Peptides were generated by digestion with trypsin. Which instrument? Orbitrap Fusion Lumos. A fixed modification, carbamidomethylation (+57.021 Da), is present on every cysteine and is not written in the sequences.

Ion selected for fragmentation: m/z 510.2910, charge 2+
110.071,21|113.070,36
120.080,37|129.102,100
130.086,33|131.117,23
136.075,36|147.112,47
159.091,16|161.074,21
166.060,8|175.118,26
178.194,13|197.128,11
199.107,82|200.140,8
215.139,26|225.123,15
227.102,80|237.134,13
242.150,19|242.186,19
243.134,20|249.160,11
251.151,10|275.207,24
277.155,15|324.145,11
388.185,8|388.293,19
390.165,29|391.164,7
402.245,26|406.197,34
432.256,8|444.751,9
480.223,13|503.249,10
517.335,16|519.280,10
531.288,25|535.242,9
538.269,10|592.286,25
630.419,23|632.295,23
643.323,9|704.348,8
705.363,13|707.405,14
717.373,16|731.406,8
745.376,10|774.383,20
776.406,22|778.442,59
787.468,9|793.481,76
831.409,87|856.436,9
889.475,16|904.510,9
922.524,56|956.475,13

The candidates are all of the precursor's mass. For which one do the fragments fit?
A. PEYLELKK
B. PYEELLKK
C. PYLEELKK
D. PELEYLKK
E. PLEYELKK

The answer is A. b and y ions matched in the spectrum: 12 for A, 8 for B, 8 for C, 8 for D and 8 for E.

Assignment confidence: near certain
Explained peaks:
129.102 y1-H2O
199.107 a2
227.102 b2
793.481 y6
922.524 y7
147.112 y1
136.075 immonium Y
406.197 internal-EYL
130.086 y1-NH3
390.165 b3
275.207 y2
630.419 y5
632.295 b5
388.293 y3
517.335 y4
503.249 b4
519.280 internal-YLEL
745.376 b6
535.242 internal-EYLE
904.510 y7-H2O
388.185 internal-EYL-H2O